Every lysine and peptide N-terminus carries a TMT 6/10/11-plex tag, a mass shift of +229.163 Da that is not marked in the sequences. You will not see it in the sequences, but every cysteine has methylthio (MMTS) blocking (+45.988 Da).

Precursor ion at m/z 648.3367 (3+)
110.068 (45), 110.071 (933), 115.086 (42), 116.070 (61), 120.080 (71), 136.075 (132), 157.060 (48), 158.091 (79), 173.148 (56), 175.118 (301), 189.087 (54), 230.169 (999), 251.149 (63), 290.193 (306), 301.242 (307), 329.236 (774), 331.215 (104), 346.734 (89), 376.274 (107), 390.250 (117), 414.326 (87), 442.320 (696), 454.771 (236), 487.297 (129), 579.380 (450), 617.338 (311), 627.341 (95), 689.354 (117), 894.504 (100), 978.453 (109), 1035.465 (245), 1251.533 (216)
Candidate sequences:
1. VIHLSEGSSDSDQAIR (prob. 99%)
Calculated mass: 1941.9959 Da | Intensity explained: 82% | Bonds covered: 9 of 15 | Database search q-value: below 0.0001 | Source protein: Protein FAM234A (Fam234a, Q5M7W6) | Taxon: Rattus norvegicus | Observed mass: 1941.988 Da | Order not shown by the fragments: G7-D10, S11-D12, Q13-I15
Fragment annotation: 110.071: imm(H), 158.091: y1-NH3, 175.118: y1, 230.169: cleaved tag, 251.149: int IH, 290.193: b3++, 301.242: a1, 329.236: b1, 346.734: b4++, 390.250: b5++, 414.326: a2, 442.320: b2, 454.771: b6++, 487.297: y4, 579.380: b3, 689.354: y6, 1035.465: y10, 1251.533: y12

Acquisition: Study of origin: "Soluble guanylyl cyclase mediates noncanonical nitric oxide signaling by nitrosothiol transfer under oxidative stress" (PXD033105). Species in the dataset: Mus musculus and Rattus norvegicus. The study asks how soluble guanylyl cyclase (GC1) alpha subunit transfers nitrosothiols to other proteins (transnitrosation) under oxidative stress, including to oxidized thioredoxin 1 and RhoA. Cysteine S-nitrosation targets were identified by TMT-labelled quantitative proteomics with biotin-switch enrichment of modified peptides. Digestion was done with trypsin. MS used: Q Exactive HF.